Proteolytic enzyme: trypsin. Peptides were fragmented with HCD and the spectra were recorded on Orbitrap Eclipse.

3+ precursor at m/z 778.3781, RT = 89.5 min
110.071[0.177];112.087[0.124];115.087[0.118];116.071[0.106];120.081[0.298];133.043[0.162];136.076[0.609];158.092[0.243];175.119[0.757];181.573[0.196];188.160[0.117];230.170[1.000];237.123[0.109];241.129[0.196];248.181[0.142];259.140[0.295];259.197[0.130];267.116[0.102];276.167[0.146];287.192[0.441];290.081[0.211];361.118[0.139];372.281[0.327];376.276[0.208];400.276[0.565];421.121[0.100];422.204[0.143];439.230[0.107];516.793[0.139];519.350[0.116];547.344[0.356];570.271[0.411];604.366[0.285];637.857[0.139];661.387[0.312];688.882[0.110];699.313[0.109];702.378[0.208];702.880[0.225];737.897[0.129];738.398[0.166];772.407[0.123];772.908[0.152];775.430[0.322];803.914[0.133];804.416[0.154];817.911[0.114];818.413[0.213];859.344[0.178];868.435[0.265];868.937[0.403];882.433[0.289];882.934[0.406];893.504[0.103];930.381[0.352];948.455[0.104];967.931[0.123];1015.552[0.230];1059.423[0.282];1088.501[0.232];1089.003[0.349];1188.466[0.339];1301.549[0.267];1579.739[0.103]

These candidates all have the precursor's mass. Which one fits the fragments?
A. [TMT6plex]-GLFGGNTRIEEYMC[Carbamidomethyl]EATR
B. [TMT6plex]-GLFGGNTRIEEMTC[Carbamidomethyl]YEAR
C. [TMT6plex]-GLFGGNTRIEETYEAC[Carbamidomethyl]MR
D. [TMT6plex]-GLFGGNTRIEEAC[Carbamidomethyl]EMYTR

Option D. Ion types: b and y; matched: 15 for A, 15 for B, 14 for C and 22 for D.

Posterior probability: 0.99
Fragment ions: 175.119 = y1, 276.167 = y2, 439.230 = y3, 570.271 = y4, 699.313 = y5, 859.344 = y6, 930.381 = y7, 1059.423 = y8, 1188.466 = y9, 1301.549 = y10, 287.192 = b1, 400.276 = b2, 547.344 = b3, 604.366 = b4, 661.387 = b5, 775.430 = b6, 516.793 = b8^2, 637.857 = b10^2, 702.378 = b11^2, 737.897 = b12^2, 817.911 = b13^2, 882.433 = b14^2, 158.092 = y1-NH3, 259.140 = y2-NH3, 422.204 = y3-NH3, 1015.552 = b8-NH3, 259.197 = a1, 372.281 = a2, 519.350 = a3, 290.081 = int(C[Carbamidomethyl]E), 361.118 = int(EAC[Carbamidomethyl]), 421.121 = int(C[Carbamidomethyl]EM), 112.087 = imm(R-NH3), 120.081 = imm(F), 133.043 = imm(C(cam)), 136.076 = imm(Y), 230.170 = tag ion, 702.880 = b11^2 M+1, 738.398 = b12^2 M+1, 818.413 = b13^2 M+1, 882.934 = b14^2 M+1